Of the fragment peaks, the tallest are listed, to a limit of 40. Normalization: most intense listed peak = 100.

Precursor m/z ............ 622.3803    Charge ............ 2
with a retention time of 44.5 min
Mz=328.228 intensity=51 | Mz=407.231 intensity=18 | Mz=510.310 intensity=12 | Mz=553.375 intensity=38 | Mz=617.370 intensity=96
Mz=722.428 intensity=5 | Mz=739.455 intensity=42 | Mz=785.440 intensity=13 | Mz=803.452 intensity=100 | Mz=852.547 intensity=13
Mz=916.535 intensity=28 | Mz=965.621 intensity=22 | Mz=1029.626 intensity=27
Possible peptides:
1) TLLIWPLIM(ox)K | 0.99
Formula: C61H102N12O13S
Precursor error: +4.1 ppm
Explained intensity: 93%
Bonds covered: 5 of 9
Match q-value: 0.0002
Ions assigned:
328.228	b3
407.231	y3
510.310	internal-LIWP
553.375	y5-CH4SO
617.370	y5
739.455	y6-CH4SO
803.452	y6
916.535	y7
965.621	y8-CH4SO
1029.626	y8

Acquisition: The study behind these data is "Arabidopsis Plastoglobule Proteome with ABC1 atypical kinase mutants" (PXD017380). This sample is of Arabidopsis thaliana origin. The sample: strain: Col-0; time: 2.5 weeks growth; medium: soil, 16 hour photoperiod. The sample was digested using trypsin. What were the spectra measured on? Q Exactive.